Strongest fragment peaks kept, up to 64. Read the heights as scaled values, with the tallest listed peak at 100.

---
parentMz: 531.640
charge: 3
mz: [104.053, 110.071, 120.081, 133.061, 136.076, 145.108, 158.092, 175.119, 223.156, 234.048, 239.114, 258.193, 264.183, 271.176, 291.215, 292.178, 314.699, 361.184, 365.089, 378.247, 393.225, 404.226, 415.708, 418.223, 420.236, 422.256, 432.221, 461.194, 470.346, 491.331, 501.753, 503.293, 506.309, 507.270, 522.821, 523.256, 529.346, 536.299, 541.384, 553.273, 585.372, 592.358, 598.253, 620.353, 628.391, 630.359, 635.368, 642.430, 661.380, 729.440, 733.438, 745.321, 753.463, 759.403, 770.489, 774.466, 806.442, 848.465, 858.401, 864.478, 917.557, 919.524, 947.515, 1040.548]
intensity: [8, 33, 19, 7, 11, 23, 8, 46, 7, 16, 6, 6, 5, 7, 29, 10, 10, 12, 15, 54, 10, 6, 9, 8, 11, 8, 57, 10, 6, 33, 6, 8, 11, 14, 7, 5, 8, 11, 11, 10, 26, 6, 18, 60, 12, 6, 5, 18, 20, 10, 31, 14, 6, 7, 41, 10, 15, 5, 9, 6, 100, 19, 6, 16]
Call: [iTRAQ4plex]-TFINLMTHISK[iTRAQ4plex]
Chance of being right: 98%
Runners-up: none
Mods: an iTRAQ 4-plex tag on the N-terminus and an iTRAQ 4-plex tag on K11; Formula: C67[13C]6H121N17[15N]2O18S; Explained intensity: 35%; Bonds covered: 9 of 10; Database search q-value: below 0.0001; Organism: Mus musculus; Observed mass: 1591.898 Da; Stretches of unproven order: T1-F2
Matched peaks: {"104.053": "imm. M", "110.071": "imm. H", "120.081": "imm. F", "145.108": "tag ion", "291.215": "y1", "314.699": "y4^2", "378.247": "y2", "393.225": "b2", "491.331": "y3", "506.309": "b3", "592.358": "a4", "620.353": "b4", "628.391": "y4", "729.440": "y5", "733.438": "b5", "864.478": "b6", "947.515": "b7-H2O"}

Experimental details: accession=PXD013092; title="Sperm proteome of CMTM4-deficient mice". The sample comes from Mus musculus. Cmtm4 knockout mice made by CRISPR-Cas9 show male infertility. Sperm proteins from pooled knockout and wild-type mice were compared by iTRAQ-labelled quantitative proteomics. Proteins were subjected to digestion with trypsin. Analysis was carried out on Q Exactive.